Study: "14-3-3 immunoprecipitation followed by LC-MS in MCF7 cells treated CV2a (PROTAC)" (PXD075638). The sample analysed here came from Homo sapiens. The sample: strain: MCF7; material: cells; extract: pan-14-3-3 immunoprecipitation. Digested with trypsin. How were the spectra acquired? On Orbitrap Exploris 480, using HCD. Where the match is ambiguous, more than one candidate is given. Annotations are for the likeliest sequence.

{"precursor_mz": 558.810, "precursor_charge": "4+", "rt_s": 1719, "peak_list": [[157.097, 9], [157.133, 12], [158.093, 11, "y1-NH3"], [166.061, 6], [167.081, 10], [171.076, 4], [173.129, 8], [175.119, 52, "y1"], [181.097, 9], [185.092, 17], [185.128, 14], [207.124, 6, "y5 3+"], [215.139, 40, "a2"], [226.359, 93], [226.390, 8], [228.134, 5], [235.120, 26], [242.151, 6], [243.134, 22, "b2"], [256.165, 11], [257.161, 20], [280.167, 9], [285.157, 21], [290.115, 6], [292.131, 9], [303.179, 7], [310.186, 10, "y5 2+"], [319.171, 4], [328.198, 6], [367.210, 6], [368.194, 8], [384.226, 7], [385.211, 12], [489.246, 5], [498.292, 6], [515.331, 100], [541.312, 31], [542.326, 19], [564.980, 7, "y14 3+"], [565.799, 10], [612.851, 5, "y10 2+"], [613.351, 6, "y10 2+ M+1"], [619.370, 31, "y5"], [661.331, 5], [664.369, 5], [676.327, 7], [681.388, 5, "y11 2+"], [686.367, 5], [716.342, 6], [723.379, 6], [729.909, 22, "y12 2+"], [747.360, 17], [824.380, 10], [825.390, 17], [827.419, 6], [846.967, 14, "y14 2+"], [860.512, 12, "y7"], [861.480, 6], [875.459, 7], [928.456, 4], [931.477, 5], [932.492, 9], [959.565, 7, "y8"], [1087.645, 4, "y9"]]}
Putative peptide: LEPSLPHPHHQVLQPHLPR
Match probability: 99%
Runners-up: none found
Mods: none; Formula: C102H158N32O25; Monoisotopic mass: 2231.2076 Da; Intensity explained: 28%; Cleavages seen: 10 of 18; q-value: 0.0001; Measured neutral mass: 2231.211 Da; Order taken from the database: L1-E2, P3-L5, P6-H7, L13-Q14, P15-P18